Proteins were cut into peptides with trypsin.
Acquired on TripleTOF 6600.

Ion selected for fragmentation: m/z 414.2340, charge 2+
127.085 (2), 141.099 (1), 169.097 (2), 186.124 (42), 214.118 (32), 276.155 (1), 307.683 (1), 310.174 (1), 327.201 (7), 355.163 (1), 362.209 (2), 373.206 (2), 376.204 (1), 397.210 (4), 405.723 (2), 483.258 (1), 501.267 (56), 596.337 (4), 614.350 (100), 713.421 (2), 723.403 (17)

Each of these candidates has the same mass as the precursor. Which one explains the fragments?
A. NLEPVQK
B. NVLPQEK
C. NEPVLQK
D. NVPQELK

B, namely NVLPQEK. How many b and y ions match? 1 for A, 7 for B, 1 for C and 4 for D.

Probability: 99%
Interpreted peaks: a2 = 186.124; b2 = 214.118; y2 = 276.155; y5^2 = 307.683; b3-17 = 310.174; b3 = 327.201; internal PQE = 355.163; parent-17^2 = 405.723; y4-18 = 483.258; y4 = 501.267; y5-18 = 596.337; y5 = 614.350; y6 = 713.421